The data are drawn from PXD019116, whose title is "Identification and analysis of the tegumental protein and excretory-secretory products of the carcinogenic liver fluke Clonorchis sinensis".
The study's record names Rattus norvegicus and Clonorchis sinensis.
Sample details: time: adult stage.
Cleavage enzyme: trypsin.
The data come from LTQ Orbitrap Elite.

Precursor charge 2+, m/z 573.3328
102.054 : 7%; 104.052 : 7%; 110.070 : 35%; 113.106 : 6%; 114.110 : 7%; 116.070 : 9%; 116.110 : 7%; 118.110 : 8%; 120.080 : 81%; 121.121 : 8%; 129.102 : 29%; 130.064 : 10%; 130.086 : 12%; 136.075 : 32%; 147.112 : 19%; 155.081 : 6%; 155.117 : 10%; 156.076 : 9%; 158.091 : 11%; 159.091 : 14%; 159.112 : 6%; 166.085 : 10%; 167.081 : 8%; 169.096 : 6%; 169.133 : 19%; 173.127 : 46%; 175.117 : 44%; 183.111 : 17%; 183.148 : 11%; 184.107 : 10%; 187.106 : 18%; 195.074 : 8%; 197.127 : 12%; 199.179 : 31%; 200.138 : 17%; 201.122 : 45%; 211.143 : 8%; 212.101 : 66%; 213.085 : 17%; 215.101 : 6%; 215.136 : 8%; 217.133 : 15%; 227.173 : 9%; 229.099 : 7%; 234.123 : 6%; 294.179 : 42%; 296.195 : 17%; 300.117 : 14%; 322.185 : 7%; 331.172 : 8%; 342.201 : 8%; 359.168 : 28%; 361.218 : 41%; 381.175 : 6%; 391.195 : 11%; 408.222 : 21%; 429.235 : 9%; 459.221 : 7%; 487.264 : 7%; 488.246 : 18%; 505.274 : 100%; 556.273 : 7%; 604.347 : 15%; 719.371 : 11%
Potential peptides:
* LSLIDVPNFK, probability 99%
PTMs: none | Formula: C54H88N12O15 | Precursor mass error: +1.6 ppm | Matched intensity: 46% | Bonds covered: 7 of 9 | Measured neutral mass: 1144.651 Da | Order taken from the database: L1-S2
Labelled peaks: 147.112 y(1); 294.179 y(2); 408.222 y(3); 505.274 y(4); 604.347 y(5); 719.371 y(6); 201.122 b(2); 129.102 y(1)-H2O; 130.086 y(1)-NH3; 391.195 y(3)-NH3; 487.264 y(4)-H2O; 488.246 y(4)-NH3; 183.111 b(2)-H2O; 296.195 b(3)-H2O; 173.127 a(2); 342.201 LID internal; 359.168 PNF internal; 429.235 SLID internal; 120.080 imm(F)